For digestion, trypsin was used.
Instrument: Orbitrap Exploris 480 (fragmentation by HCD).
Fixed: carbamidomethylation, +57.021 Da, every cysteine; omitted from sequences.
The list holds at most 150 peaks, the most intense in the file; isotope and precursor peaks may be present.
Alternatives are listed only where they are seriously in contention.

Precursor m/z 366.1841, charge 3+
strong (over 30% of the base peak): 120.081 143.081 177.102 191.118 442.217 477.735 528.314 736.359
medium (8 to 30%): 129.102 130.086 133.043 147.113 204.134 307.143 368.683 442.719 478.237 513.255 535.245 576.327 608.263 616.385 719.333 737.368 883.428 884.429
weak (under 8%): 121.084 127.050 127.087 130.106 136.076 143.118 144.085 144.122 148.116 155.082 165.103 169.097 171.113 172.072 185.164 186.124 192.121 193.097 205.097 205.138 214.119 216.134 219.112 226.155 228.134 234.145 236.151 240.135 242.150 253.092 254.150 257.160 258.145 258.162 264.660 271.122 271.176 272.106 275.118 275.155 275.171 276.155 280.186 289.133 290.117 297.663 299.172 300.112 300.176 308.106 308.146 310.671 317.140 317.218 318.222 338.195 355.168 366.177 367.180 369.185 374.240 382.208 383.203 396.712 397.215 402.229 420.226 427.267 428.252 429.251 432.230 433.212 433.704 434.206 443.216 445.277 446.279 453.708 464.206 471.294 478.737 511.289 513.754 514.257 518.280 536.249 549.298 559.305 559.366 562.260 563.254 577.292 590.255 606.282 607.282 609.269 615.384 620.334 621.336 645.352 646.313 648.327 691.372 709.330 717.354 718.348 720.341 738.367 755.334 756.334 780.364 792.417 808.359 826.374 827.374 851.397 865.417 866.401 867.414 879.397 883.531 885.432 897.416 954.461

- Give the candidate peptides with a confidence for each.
  AAAFCRICK
Match confidence: confident

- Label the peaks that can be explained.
  120.081  immonium F
736.359  y5+
442.217  y6++
143.081  b2+
477.735  y7++
191.118  internal AF-CO
129.102  y1-H2O+
883.428  y6+
147.113  y1+
478.237  y7++ isotope
442.719  y6++ isotope
307.143  y2+
130.086  y1-NH3+
513.255  y8++
737.368  y5+ isotope
133.043  immonium C(cam)
884.429  y6+ isotope
719.333  y5-NH3+
368.683  y5++
535.245  internal AFCR
576.327  y4+
478.737  y7++ 2nd isotope
443.216  y6++ 2nd isotope
464.206  internal FCR
513.754  y8++ isotope
219.112  internal AF
738.367  y5+ 2nd isotope
121.084  immonium F isotope
954.461  y7+
369.185  y5++ isotope
289.133  y2-H2O+
514.257  y8++ 2nd isotope
885.432  y6+ 2nd isotope
290.117  y2-NH3+
559.305  y4-NH3+
720.341  y5-NH3+ isotope
590.255  internal CRIC
577.292  internal FCRI
192.121  internal AF-CO isotope
433.704  y6-NH3++
130.106  y1-H2O+ isotope
420.226  y3+
866.401  y6-NH3+
536.249  internal AFCR isotope
144.085  b2+ isotope
308.146  y2+ isotope
434.206  y6-NH3++ isotope
317.140  internal CR
308.106  internal FC
148.116  y1+ isotope
214.119  b3+
186.124  a3+

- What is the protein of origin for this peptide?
  Uncharacterized protein LOC113494730 (LOC113494730, A0A7E5VL01), residues 377 to 385.

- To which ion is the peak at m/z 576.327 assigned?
  m/z 576.327 is y4+: the last 4 residues (RICK), charge 1+.

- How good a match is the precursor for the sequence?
  The mass error is -1.2 ppm, as the calculated m/z is 366.1845.